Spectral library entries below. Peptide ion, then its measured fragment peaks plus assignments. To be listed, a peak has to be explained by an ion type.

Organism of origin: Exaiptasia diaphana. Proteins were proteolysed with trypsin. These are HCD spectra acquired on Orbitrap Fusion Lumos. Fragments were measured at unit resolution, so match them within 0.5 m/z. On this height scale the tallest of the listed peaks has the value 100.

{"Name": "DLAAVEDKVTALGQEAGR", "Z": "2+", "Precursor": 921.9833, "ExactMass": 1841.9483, "data": [[175.1,17,"y1"],[201.1,31,"a2"],[229.1,39,"b2"],[300.1,82,"b3"],[303.1,14,"y3"],[371.1,80,"b4"],[372.1,17,"b4+i"],[442.2,12,"a5"],[470.2,25,"b5"],[565.4,12,"y11²⁺"],[599.3,14,"b6"],[617.3,39,"y6"],[618.2,12,"y6+i"],[678.5,12,"y13-H2O²⁺"],[687.3,13,"y13²⁺"],[730.3,31,"y7"],[736.7,15,"y14²⁺"],[772.5,24,"y15²⁺"],[801.3,40,"y8"],[802.3,15,"y8+i"],[808.2,24,"y16²⁺"],[842.4,18,"b8"],[864.6,15,"y17²⁺"],[902.4,100,"y9"],[903.4,48,"y9+i"],[913.2,34,"parent-H2O²⁺"],[941.3,38,"b9"],[942.4,18,"b9+i"],[1001.4,84,"y10"],[1002.4,35,"y10+i"],[1129.5,50,"y11"],[1130.5,30,"y11+i"],[1244.5,32,"y12"],[1245.5,23,"y12+i"],[1373.5,33,"y13"],[1374.5,25,"y13+i"]]}
Probability correct: 0.99

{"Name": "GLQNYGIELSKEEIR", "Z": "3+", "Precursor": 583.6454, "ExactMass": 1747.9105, "data": [[136.1,67,"imm(Y)"],[143.1,100,"a2"],[157.1,36,"y1-H2O"],[171.1,17,"b2"],[175.1,21,"y1"],[288.2,24,"y2"],[502.2,27,"y8²⁺"],[587.4,67,"y10²⁺"],[669.1,53,"y11²⁺"],[726.0,50,"y12²⁺"],[761.3,37,"y6"],[762.3,15,"y6+i"],[874.4,22,"y7"],[1003.4,36,"y8"],[1004.4,20,"y8+i"],[1173.5,20,"y10"]]}
Probability correct: 0.99

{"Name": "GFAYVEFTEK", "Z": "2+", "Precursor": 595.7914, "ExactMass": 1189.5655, "data": [[120.2,83,"imm(F)"],[129.1,72,"y1-H2O"],[136.1,76,"imm(Y)"],[147.1,38,"y1"],[177.1,100,"a2"],[205.1,73,"b2"],[276.1,52,"y2 or b3"],[377.1,25,"y3"],[524.2,36,"y4"],[653.2,43,"y5"],[752.3,77,"y6"],[753.4,31,"y6+i"],[915.3,70,"y7"],[916.4,31,"y7+i"],[986.4,61,"y8"],[987.4,37,"y8+i"]]}
Probability correct: 0.99

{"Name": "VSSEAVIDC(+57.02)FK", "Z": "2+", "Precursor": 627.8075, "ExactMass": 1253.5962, "data": [[120.1,36,"imm(F)"],[129.1,64,"y1-H2O"],[147.1,39,"y1"],[159.0,55,"a2"],[169.1,23,"b2-H2O"],[187.1,50,"b2"],[256.1,29,"b3-H2O"],[375.2,36,"a4"],[454.2,45,"y3"],[474.2,23,"b5"],[569.2,75,"y4"],[570.2,28,"y4+i"],[682.3,100,"y5"],[683.2,40,"y5+i"],[781.3,88,"y6"],[782.3,49,"y6+i"],[852.4,90,"y7"],[853.3,42,"y7+i"],[981.3,29,"y8"],[1068.4,67,"y9"],[1069.4,44,"y9+i"],[1155.4,40,"y10"],[1156.4,30,"y10+i"]]}
Probability correct: 0.99

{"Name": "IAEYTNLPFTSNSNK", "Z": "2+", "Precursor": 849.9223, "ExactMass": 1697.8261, "data": [[120.1,9,"imm(F)"],[129.1,21,"y1-H2O"],[136.0,13,"imm(Y)"],[147.0,7,"y1"],[157.1,13,"a2"],[167.1,7,"b2-H2O"],[185.1,30,"b2"],[243.1,7,"y2-H2O"],[244.1,9,"y2-NH3"],[286.1,7,"a3"],[314.2,20,"b3"],[462.2,9,"y4"],[549.2,11,"y5"],[633.3,7,"y6-NH3"],[650.2,17,"y6"],[651.2,8,"y6+i"],[675.2,7,"b6-NH3"],[692.2,10,"b6"],[787.2,7,"b7-H2O"],[797.4,10,"y7"],[805.3,10,"b7"],[876.3,10,"y8-H2O"],[877.3,17,"y8-NH3"],[878.3,10,"y8-NH3+i"],[894.4,100,"y8"],[895.3,52,"y8+i"],[1007.4,15,"y9"],[1008.4,11,"y9+i"],[1121.4,15,"y10"],[1122.3,11,"y10+i"],[1222.4,12,"y11"],[1223.5,10,"y11+i"]]}
Probability correct: 0.99